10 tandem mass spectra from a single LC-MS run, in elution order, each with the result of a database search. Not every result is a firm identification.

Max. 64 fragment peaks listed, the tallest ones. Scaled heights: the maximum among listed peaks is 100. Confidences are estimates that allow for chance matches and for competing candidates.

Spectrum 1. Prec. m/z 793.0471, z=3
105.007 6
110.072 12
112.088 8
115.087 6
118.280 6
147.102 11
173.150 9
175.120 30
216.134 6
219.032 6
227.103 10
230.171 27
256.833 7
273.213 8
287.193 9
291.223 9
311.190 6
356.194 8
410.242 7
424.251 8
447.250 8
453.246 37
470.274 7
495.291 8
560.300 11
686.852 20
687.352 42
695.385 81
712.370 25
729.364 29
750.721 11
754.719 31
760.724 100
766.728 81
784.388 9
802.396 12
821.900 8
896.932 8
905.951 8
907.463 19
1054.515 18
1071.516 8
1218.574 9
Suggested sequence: [TMT6plex]-GHAGGQRPEPSS[Phospho]PDGPAPPTR (0.80); alternatively [TMT6plex]-GHAGGQRPEPS[Phospho]SPDGPAPPTR (0.10)
Interpreted peaks (top candidate):
105.007 6 "unknown"
110.072 12 "imm. H"
112.088 8 "imm. R-17"
115.087 6 "unknown"
118.280 6 "unknown"
147.102 11 "unknown"
173.150 9 "unknown"
175.120 30 "y1"
216.134 6 "unknown"
219.032 6 "unknown"
227.103 10 "unknown"
230.171 27 "intact tag"
256.833 7 "unknown"
273.213 8 "unknown"
287.193 9 "b1"
291.223 9 "unknown"
311.190 6 "unknown"
356.194 8 "y3-17"
410.242 7 "unknown"
424.251 8 "b2"
447.250 8 "b7(2+)"
453.246 37 "y4-17"
470.274 7 "y4"
495.291 8 "b3"
560.300 11 "b9(2+)"
686.852 20 "b12-98(2+)"
687.352 42 "unknown"
695.385 81 "y7"
712.370 25 "unknown"
729.364 29 "unknown"
750.721 11 "unknown"
754.719 31 "unknown"
760.724 100 "unknown"
766.728 81 "unknown"
784.388 9 "unknown"
802.396 12 "unknown"
821.900 8 "unknown"
896.932 8 "unknown"
905.951 8 "unknown"
907.463 19 "y9"
1054.515 18 "unknown"
1071.516 8 "unknown"
1218.574 9 "unknown"

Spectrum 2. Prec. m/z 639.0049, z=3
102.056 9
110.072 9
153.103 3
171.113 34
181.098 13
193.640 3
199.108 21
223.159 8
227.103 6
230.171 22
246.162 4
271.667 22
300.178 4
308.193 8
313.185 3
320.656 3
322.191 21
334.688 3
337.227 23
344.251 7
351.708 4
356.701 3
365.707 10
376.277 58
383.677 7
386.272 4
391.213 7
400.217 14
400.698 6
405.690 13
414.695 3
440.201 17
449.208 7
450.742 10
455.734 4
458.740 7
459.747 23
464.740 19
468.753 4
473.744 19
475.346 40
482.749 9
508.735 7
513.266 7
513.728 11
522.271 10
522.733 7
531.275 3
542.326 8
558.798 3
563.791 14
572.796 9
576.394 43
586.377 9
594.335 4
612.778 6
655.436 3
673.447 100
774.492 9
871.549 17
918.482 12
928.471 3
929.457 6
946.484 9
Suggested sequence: [TMT6plex]-RSS[Phospho]TSSEPTPTVK[TMT6plex] (0.70); alternatively [TMT6plex]-RS[Phospho]STSSEPTPTVK[TMT6plex] (0.25)
Interpreted peaks (top candidate):
102.056 9 "imm. E"
110.072 9 "unknown"
153.103 3 "unknown"
171.113 34 "int PT-28"
181.098 13 "int PT-18"
193.640 3 "b1(2+)"
199.108 21 "int PT"
223.159 8 "unknown"
227.103 6 "int EP"
230.171 22 "intact tag"
246.162 4 "unknown"
271.667 22 "b3-98(2+)"
300.178 4 "unknown"
308.193 8 "unknown"
313.185 3 "unknown"
320.656 3 "b3(2+)"
322.191 21 "b4-98(2+)"
334.688 3 "unknown"
337.227 23 "y4(2+)"
344.251 7 "unknown"
351.708 4 "unknown"
356.701 3 "unknown"
365.707 10 "b5-98(2+)"
376.277 58 "y1"
383.677 7 "unknown"
386.272 4 "b1"
391.213 7 "unknown"
400.217 14 "unknown"
400.698 6 "unknown"
405.690 13 "b5-18(2+)"
414.695 3 "b5(2+)"
440.201 17 "unknown"
449.208 7 "b6-18(2+)"
450.742 10 "unknown"
455.734 4 "unknown"
458.740 7 "unknown"
459.747 23 "unknown"
464.740 19 "unknown"
468.753 4 "unknown"
473.744 19 "b7-98(2+)"
475.346 40 "y2"
482.749 9 "unknown"
508.735 7 "unknown"
513.266 7 "unknown"
513.728 11 "b7-18(2+)"
522.271 10 "b8-98(2+)"
522.733 7 "b7(2+)"
531.275 3 "unknown"
542.326 8 "b3-98"
558.798 3 "unknown"
563.791 14 "unknown"
572.796 9 "b9-98(2+)"
576.394 43 "y3"
586.377 9 "unknown"
594.335 4 "unknown"
612.778 6 "b9-18(2+)"
655.436 3 "y4-18"
673.447 100 "y4"
774.492 9 "y5"
871.549 17 "y6"
918.482 12 "unknown"
928.471 3 "unknown"
929.457 6 "unknown"
946.484 9 "b7-98"

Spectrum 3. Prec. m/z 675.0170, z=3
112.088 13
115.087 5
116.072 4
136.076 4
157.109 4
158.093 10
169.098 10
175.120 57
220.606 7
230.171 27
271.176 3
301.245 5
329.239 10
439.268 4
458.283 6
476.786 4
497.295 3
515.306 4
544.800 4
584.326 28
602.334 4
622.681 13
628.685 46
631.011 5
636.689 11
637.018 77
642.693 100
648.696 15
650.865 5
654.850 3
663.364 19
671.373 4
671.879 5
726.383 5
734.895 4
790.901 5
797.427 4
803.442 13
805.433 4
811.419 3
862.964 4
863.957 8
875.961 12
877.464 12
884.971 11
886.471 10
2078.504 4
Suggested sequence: [TMT6plex]-VEGS[Phospho]PRREPSYPALR (0.99)
Formula: C82[13C]4H141N25[15N]O28P | Error: +2.0 ppm | Share of listed intensity explained: 34% | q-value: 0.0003
Interpreted peaks:
112.088 13 "imm. R-17"
115.087 5 "unknown"
116.072 4 "unknown"
136.076 4 "imm. Y"
157.109 4 "y1-18"
158.093 10 "y1-17"
169.098 10 "unknown"
175.120 57 "y1"
220.606 7 "unknown"
230.171 27 "intact tag"
271.176 3 "y2-17"
301.245 5 "a1"
329.239 10 "b1"
439.268 4 "y4-17"
458.283 6 "b2"
476.786 4 "unknown"
497.295 3 "b3-18"
515.306 4 "b3"
544.800 4 "y9(2+)"
584.326 28 "b4-98"
602.334 4 "y5-17"
622.681 13 "unknown"
628.685 46 "unknown"
631.011 5 "unknown"
636.689 11 "unknown"
637.018 77 "unknown"
642.693 100 "unknown"
648.696 15 "unknown"
650.865 5 "unknown"
654.850 3 "unknown"
663.364 19 "unknown"
671.373 4 "y11(2+)"
671.879 5 "y11(2+)+i"
726.383 5 "unknown"
734.895 4 "unknown"
790.901 5 "unknown"
797.427 4 "unknown"
803.442 13 "y7"
805.433 4 "unknown"
811.419 3 "unknown"
862.964 4 "unknown"
863.957 8 "unknown"
875.961 12 "unknown"
877.464 12 "unknown"
884.971 11 "unknown"
886.471 10 "unknown"
2078.504 4 "unknown"

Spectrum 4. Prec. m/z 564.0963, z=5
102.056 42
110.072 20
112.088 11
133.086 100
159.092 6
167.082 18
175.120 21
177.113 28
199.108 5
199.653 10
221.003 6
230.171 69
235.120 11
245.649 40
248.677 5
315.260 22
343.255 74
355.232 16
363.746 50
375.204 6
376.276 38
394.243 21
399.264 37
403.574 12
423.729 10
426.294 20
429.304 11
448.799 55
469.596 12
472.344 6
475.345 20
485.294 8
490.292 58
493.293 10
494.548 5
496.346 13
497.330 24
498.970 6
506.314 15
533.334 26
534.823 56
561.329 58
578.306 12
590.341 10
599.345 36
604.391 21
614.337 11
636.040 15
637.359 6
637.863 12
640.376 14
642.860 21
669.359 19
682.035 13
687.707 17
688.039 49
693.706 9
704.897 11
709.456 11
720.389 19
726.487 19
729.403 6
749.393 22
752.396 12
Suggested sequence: [TMT6plex]-IM[Oxidation]APPERDLS[Phospho]PSEGDVAPPK[TMT6plex]R (0.98)
Formula: C113[13C]8H201N30[15N]2O40PS | Error: +3.8 ppm | Share of listed intensity explained: 55% | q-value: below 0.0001
Interpreted peaks:
102.056 42 "imm. E"
110.072 20 "unknown"
112.088 11 "imm. R-17"
133.086 100 "unknown"
159.092 6 "unknown"
167.082 18 "unknown"
175.120 21 "y1"
177.113 28 "unknown"
199.108 5 "unknown"
199.653 10 "unknown"
221.003 6 "unknown"
230.171 69 "intact tag"
235.120 11 "unknown"
245.649 40 "unknown"
248.677 5 "unknown"
315.260 22 "a1"
343.255 74 "b1"
355.232 16 "y4-17(2+)"
363.746 50 "y4(2+)"
375.204 6 "unknown"
376.276 38 "unknown"
394.243 21 "unknown"
399.264 37 "y5(2+)"
403.574 12 "unknown"
423.729 10 "unknown"
426.294 20 "b2-64"
429.304 11 "unknown"
448.799 55 "y6(2+)"
469.596 12 "unknown"
472.344 6 "unknown"
475.345 20 "unknown"
485.294 8 "unknown"
490.292 58 "b2"
493.293 10 "unknown"
494.548 5 "unknown"
496.346 13 "unknown"
497.330 24 "b3-64"
498.970 6 "unknown"
506.314 15 "y7(2+)"
533.334 26 "a3"
534.823 56 "y8(2+)"
561.329 58 "b3"
578.306 12 "b8(2+)"
590.341 10 "y9-18(2+)"
599.345 36 "y9(2+)"
604.391 21 "unknown"
614.337 11 "unknown"
636.040 15 "unknown"
637.359 6 "unknown"
637.863 12 "unknown"
640.376 14 "b4-18"
642.860 21 "y10(2+)"
669.359 19 "b10-98(2+)"
682.035 13 "unknown"
687.707 17 "unknown"
688.039 49 "unknown"
693.706 9 "unknown"
704.897 11 "unknown"
709.456 11 "y4-17"
720.389 19 "unknown"
726.487 19 "y4"
729.403 6 "unknown"
749.393 22 "unknown"
752.396 12 "unknown"

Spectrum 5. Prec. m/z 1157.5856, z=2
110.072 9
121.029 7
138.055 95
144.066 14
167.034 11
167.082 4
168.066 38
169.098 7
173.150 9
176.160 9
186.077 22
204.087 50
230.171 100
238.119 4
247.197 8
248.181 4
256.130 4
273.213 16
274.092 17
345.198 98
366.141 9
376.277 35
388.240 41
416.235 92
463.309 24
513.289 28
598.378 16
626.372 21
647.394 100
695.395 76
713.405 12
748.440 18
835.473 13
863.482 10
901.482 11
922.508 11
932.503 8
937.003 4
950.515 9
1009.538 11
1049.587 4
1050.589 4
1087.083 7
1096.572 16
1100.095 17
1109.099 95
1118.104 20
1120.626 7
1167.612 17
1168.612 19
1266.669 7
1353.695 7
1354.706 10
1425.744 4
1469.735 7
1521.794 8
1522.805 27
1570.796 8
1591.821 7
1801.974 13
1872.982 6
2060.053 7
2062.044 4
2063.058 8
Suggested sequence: [TMT6plex]-DAPIS[Phospho]PASVASSSSTPSSK[TMT6plex] (0.98)
Formula: C89[13C]8H163N22[15N]2O38P | Error: +2.6 ppm | Share of listed intensity explained: 57% | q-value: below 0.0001
Interpreted peaks:
110.072 9 "unknown"
121.029 7 "unknown"
138.055 95 "unknown"
144.066 14 "unknown"
167.034 11 "unknown"
167.082 4 "unknown"
168.066 38 "unknown"
169.098 7 "int AP"
173.150 9 "unknown"
176.160 9 "unknown"
186.077 22 "unknown"
204.087 50 "unknown"
230.171 100 "intact tag"
238.119 4 "int PAS-18"
247.197 8 "unknown"
248.181 4 "unknown"
256.130 4 "int PAS"
273.213 16 "unknown"
274.092 17 "unknown"
345.198 98 "b1"
366.141 9 "unknown"
376.277 35 "y1"
388.240 41 "a2"
416.235 92 "b2"
463.309 24 "y2"
513.289 28 "b3"
598.378 16 "a4"
626.372 21 "b4"
647.394 100 "y4"
695.395 76 "b5-98"
713.405 12 "unknown"
748.440 18 "y5"
835.473 13 "y6"
863.482 10 "b7-98"
901.482 11 "unknown"
922.508 11 "y7"
932.503 8 "unknown"
937.003 4 "unknown"
950.515 9 "b8-98"
1009.538 11 "y8"
1049.587 4 "b9-98"
1050.589 4 "b9-98+i"
1087.083 7 "unknown"
1096.572 16 "y9"
1100.095 17 "unknown"
1109.099 95 "unknown"
1118.104 20 "unknown"
1120.626 7 "b10-98"
1167.612 17 "y10"
1168.612 19 "y10+i"
1266.669 7 "y11"
1353.695 7 "unknown"
1354.706 10 "unknown"
1425.744 4 "unknown"
1469.735 7 "unknown"
1521.794 8 "y14"
1522.805 27 "unknown"
1570.796 8 "unknown"
1591.821 7 "unknown"
1801.974 13 "unknown"
1872.982 6 "unknown"
2060.053 7 "unknown"
2062.044 4 "unknown"
2063.058 8 "unknown"

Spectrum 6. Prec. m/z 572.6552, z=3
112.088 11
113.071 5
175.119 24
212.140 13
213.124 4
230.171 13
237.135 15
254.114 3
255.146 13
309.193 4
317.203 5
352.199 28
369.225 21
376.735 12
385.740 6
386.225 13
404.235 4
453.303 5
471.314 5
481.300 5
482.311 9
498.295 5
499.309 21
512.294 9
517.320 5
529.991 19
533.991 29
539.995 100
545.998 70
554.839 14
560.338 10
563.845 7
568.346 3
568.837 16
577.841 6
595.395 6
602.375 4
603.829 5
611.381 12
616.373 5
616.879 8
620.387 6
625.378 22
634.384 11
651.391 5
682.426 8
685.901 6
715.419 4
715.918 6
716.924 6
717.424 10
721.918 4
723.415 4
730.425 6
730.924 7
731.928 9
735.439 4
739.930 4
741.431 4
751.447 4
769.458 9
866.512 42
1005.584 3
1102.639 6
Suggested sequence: [TMT6plex]-SS[Phospho]LPRPSSILPPR (0.98)
Formula: C70[13C]4H128N20[15N]O23P | Error: +6.0 ppm | Share of listed intensity explained: 55% | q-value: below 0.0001
Interpreted peaks:
112.088 11 "imm. R-17"
113.071 5 "unknown"
175.119 24 "y1"
212.140 13 "unknown"
213.124 4 "unknown"
230.171 13 "intact tag"
237.135 15 "unknown"
254.114 3 "unknown"
255.146 13 "y2-17"
309.193 4 "unknown"
317.203 5 "b1"
352.199 28 "y3-17"
369.225 21 "y3"
376.735 12 "b5-98(2+)"
385.740 6 "unknown"
386.225 13 "b2-98"
404.235 4 "unknown"
453.303 5 "unknown"
471.314 5 "unknown"
481.300 5 "unknown"
482.311 9 "y4"
498.295 5 "int PSSIL"
499.309 21 "b3-98"
512.294 9 "b8-98(2+)"
517.320 5 "unknown"
529.991 19 "unknown"
533.991 29 "unknown"
539.995 100 "p-98(3+)"
545.998 70 "unknown"
554.839 14 "unknown"
560.338 10 "y10(2+)"
563.845 7 "unknown"
568.346 3 "unknown"
568.837 16 "b9-98(2+)"
577.841 6 "unknown"
595.395 6 "y5"
602.375 4 "unknown"
603.829 5 "unknown"
611.381 12 "unknown"
616.373 5 "unknown"
616.879 8 "y11(2+)"
620.387 6 "unknown"
625.378 22 "b10-98(2+)"
634.384 11 "unknown"
651.391 5 "y12-98(2+)"
682.426 8 "y6"
685.901 6 "unknown"
715.419 4 "unknown"
715.918 6 "unknown"
716.924 6 "unknown"
717.424 10 "unknown"
721.918 4 "unknown"
723.415 4 "unknown"
730.425 6 "unknown"
730.924 7 "unknown"
731.928 9 "unknown"
735.439 4 "unknown"
739.930 4 "unknown"
741.431 4 "unknown"
751.447 4 "y7-18"
769.458 9 "y7"
866.512 42 "y8"
1005.584 3 "y9-17"
1102.639 6 "y10-17"

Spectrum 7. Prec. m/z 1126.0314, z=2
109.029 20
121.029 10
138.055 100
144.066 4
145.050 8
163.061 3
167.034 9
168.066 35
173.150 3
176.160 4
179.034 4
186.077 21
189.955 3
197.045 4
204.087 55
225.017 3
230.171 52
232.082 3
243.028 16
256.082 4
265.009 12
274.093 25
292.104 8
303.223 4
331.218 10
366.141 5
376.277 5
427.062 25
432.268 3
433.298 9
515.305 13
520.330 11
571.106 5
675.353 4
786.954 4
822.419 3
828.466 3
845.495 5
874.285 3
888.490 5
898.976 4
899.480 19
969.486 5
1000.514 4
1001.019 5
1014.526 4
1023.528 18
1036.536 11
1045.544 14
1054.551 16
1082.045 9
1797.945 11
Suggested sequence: [TMT6plex]-TTT[Phospho]NEELEDM[Oxidation]LESGK[TMT6plex] (0.85)
Formula: C84[13C]8H154N19[15N]2O39PS | Error: +4.5 ppm | Share of listed intensity explained: 18% | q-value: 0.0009
Interpreted peaks:
109.029 20 "unknown"
121.029 10 "unknown"
138.055 100 "unknown"
144.066 4 "unknown"
145.050 8 "unknown"
163.061 3 "unknown"
167.034 9 "unknown"
168.066 35 "unknown"
173.150 3 "unknown"
176.160 4 "unknown"
179.034 4 "unknown"
186.077 21 "unknown"
189.955 3 "unknown"
197.045 4 "unknown"
204.087 55 "unknown"
225.017 3 "unknown"
230.171 52 "intact tag"
232.082 3 "unknown"
243.028 16 "unknown"
256.082 4 "unknown"
265.009 12 "unknown"
274.093 25 "unknown"
292.104 8 "unknown"
303.223 4 "a1"
331.218 10 "b1"
366.141 5 "unknown"
376.277 5 "y1"
427.062 25 "unknown"
432.268 3 "b2"
433.298 9 "y2"
515.305 13 "b3-98"
520.330 11 "y3"
571.106 5 "unknown"
675.353 4 "unknown"
786.954 4 "unknown"
822.419 3 "unknown"
828.466 3 "unknown"
845.495 5 "y6-64"
874.285 3 "unknown"
888.490 5 "unknown"
898.976 4 "unknown"
899.480 19 "unknown"
969.486 5 "unknown"
1000.514 4 "b7-98"
1001.019 5 "unknown"
1014.526 4 "unknown"
1023.528 18 "unknown"
1036.536 11 "unknown"
1045.544 14 "unknown"
1054.551 16 "unknown"
1082.045 9 "unknown"
1797.945 11 "unknown"

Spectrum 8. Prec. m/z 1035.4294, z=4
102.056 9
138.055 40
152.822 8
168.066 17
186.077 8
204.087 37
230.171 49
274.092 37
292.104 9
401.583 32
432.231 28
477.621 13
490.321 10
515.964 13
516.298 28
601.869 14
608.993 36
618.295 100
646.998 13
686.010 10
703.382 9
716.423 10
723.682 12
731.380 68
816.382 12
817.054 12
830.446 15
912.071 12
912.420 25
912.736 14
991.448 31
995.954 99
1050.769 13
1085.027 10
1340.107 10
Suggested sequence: [TMT6plex]-SDADLVGGGEDGDDY[Phospho]DDDDY[Phospho]DDIDRGRFPVNK[TMT6plex] (0.90)
Formula: C161[13C]8H252N42[15N]2O73P2 | Error: -3.8 ppm | Share of listed intensity explained: 42% | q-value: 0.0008
Interpreted peaks:
102.056 9 "imm. E"
138.055 40 "unknown"
152.822 8 "unknown"
168.066 17 "unknown"
186.077 8 "unknown"
204.087 37 "unknown"
230.171 49 "intact tag"
274.092 37 "unknown"
292.104 9 "unknown"
401.583 32 "y8(3+)"
432.231 28 "b2"
477.621 13 "y10(3+)"
490.321 10 "y2"
515.964 13 "y11(3+)"
516.298 28 "unknown"
601.869 14 "y8(2+)"
608.993 36 "unknown"
618.295 100 "b4"
646.998 13 "unknown"
686.010 10 "unknown"
703.382 9 "a5"
716.423 10 "unknown"
723.682 12 "unknown"
731.380 68 "b5"
816.382 12 "unknown"
817.054 12 "unknown"
830.446 15 "b6"
912.071 12 "unknown"
912.420 25 "unknown"
912.736 14 "unknown"
991.448 31 "unknown"
995.954 99 "unknown"
1050.769 13 "unknown"
1085.027 10 "unknown"
1340.107 10 "unknown"

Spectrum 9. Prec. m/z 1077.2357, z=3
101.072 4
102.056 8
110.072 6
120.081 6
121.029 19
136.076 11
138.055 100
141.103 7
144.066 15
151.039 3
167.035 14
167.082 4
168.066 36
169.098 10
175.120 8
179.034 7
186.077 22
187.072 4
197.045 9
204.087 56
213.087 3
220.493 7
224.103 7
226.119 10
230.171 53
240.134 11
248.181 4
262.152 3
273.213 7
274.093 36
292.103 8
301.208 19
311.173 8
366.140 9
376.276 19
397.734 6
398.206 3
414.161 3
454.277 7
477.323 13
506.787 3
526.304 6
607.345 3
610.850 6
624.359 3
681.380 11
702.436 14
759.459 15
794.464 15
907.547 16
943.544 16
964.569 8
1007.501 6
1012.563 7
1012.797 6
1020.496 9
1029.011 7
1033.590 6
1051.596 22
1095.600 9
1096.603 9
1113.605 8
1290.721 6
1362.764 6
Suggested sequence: [TMT6plex]-APPEGLLGSPAAASGESALLTS[Phospho]PSGPQTK[TMT6plex] (0.98)
Formula: C132[13C]8H232N33[15N]2O49P | Error: +5.2 ppm | Share of listed intensity explained: 37%
Interpreted peaks:
101.072 4 "imm. Q"
102.056 8 "imm. E"
110.072 6 "unknown"
120.081 6 "unknown"
121.029 19 "unknown"
136.076 11 "unknown"
138.055 100 "unknown"
141.103 7 "unknown"
144.066 15 "unknown"
151.039 3 "unknown"
167.035 14 "unknown"
167.082 4 "unknown"
168.066 36 "unknown"
169.098 10 "unknown"
175.120 8 "unknown"
179.034 7 "unknown"
186.077 22 "unknown"
187.072 4 "unknown"
197.045 9 "unknown"
204.087 56 "unknown"
213.087 3 "unknown"
220.493 7 "unknown"
224.103 7 "unknown"
226.119 10 "unknown"
230.171 53 "intact tag"
240.134 11 "int PAA"
248.181 4 "unknown"
262.152 3 "unknown"
273.213 7 "a1"
274.093 36 "unknown"
292.103 8 "unknown"
301.208 19 "b1"
311.173 8 "int PAAA"
366.140 9 "unknown"
376.276 19 "y1"
397.734 6 "unknown"
398.206 3 "int PAAAS"
414.161 3 "unknown"
454.277 7 "unknown"
477.323 13 "y2"
506.787 3 "y8-98(2+)"
526.304 6 "unknown"
607.345 3 "int PPEGLL"
610.850 6 "unknown"
624.359 3 "b4"
681.380 11 "b5"
702.436 14 "y4"
759.459 15 "y5"
794.464 15 "b6"
907.547 16 "b7"
943.544 16 "y7"
964.569 8 "b8"
1007.501 6 "unknown"
1012.563 7 "y8-98"
1012.797 6 "unknown"
1020.496 9 "unknown"
1029.011 7 "unknown"
1033.590 6 "b9-18"
1051.596 22 "b9"
1095.600 9 "unknown"
1096.603 9 "unknown"
1113.605 8 "y9-98"
1290.721 6 "b12"
1362.764 6 "unknown"

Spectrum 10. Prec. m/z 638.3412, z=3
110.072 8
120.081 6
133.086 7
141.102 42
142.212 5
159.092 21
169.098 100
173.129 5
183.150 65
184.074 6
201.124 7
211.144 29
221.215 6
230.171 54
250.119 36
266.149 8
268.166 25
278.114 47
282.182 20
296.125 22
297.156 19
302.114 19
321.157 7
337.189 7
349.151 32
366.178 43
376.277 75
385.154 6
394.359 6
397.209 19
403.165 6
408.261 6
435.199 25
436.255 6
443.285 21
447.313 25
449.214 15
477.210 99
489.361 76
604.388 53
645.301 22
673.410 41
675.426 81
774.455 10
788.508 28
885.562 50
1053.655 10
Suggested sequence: [Acetyl]-SS[Phospho]PAQPAVPAPLADLK[TMT6plex] (0.85); alternatively [Acetyl]-S[Phospho]SPAQPAVPAPLADLK[TMT6plex] (0.10)
Formula: C80[13C]4H139N19[15N]O28P | Error: +5.6 ppm | Share of listed intensity explained: 43%
Interpreted peaks (top candidate):
110.072 8 "unknown"
120.081 6 "unknown"
133.086 7 "unknown"
141.102 42 "unknown"
142.212 5 "unknown"
159.092 21 "unknown"
169.098 100 "unknown"
173.129 5 "unknown"
183.150 65 "unknown"
184.074 6 "unknown"
201.124 7 "unknown"
211.144 29 "unknown"
221.215 6 "unknown"
230.171 54 "intact tag"
250.119 36 "unknown"
266.149 8 "int PAP"
268.166 25 "int PAV"
278.114 47 "unknown"
282.182 20 "int APL"
296.125 22 "b3-98"
297.156 19 "int PAQ"
302.114 19 "unknown"
321.157 7 "unknown"
337.189 7 "unknown"
349.151 32 "unknown"
366.178 43 "unknown"
376.277 75 "y1"
385.154 6 "unknown"
394.359 6 "unknown"
397.209 19 "int PLAD"
403.165 6 "unknown"
408.261 6 "unknown"
435.199 25 "unknown"
436.255 6 "int PAVPA"
443.285 21 "y6(2+)"
447.313 25 "unknown"
449.214 15 "unknown"
477.210 99 "unknown"
489.361 76 "y2"
604.388 53 "y3"
645.301 22 "unknown"
673.410 41 "unknown"
675.426 81 "y4"
774.455 10 "unknown"
788.508 28 "y5"
885.562 50 "y6"
1053.655 10 "y8"

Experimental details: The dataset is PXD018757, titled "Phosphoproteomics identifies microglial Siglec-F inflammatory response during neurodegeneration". The sample was taken from Mus musculus. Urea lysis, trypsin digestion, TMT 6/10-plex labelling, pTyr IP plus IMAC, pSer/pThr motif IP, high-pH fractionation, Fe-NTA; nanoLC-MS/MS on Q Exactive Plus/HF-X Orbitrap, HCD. Protein digestion was performed with trypsin. Fragmented using HCD.